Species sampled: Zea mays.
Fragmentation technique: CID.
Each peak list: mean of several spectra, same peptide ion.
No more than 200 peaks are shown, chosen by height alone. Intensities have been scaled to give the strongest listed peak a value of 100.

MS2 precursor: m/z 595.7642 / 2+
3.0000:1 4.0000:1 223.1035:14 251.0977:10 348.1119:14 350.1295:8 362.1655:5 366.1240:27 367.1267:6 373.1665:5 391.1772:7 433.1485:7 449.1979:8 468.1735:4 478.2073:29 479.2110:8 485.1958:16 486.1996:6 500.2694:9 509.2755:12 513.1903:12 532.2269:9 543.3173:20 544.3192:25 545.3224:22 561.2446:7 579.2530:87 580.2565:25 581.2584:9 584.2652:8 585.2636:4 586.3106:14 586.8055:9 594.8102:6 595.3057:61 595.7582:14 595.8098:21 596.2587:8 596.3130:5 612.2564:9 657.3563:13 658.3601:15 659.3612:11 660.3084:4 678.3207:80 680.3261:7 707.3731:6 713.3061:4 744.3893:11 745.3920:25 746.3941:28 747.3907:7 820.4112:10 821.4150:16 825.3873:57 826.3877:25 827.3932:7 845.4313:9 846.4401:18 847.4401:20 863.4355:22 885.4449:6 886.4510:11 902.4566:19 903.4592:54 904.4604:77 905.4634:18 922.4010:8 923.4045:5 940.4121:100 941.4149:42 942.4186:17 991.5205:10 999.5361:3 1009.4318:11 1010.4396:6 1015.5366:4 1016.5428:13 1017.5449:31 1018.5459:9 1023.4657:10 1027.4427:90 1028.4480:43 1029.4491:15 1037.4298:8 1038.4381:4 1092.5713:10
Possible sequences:
1. YSDFVTSEDK - near certain, 99%
Calculated mass: 1189.5139 Da
Share of listed intensity explained: 55%
Residues the ladder does not order: E8-K10
Annotated peaks: 223.1035 -> a2, 251.0977 -> b2, 348.1119 -> b3-H2O, 350.1295 -> internal SDF, 362.1655 -> internal DFV, 366.1240 -> b3, 367.1267 -> b3+i, 373.1665 -> y3-H2O, 391.1772 -> y3, 433.1485 -> internal TSED, 449.1979 -> internal SDFV, 478.2073 -> y4, 479.2110 -> y4+i, 485.1958 -> a4, 486.1996 -> a4+i, 513.1903 -> b4, 561.2446 -> y5-H2O, 579.2530 -> y5, 580.2565 -> y5+i, 581.2584 -> y5+2i, 584.2652 -> a5, 585.2636 -> a5+i, 595.7582 -> precursor²⁺, 596.2587 -> precursor²⁺+i, 612.2564 -> b5, 660.3084 -> y6-H2O, 678.3207 -> y6, 713.3061 -> b6, 825.3873 -> y7, 826.3877 -> y7+i, 827.3932 -> y7+2i, 922.4010 -> y8-H2O, 923.4045 -> y8-H2O+i, 940.4121 -> y8, 941.4149 -> y8+i, 942.4186 -> y8+2i, 1009.4318 -> y9-H2O, 1010.4396 -> y9-H2O+i, 1027.4427 -> y9, 1028.4480 -> y9+i, 1029.4491 -> y9+2i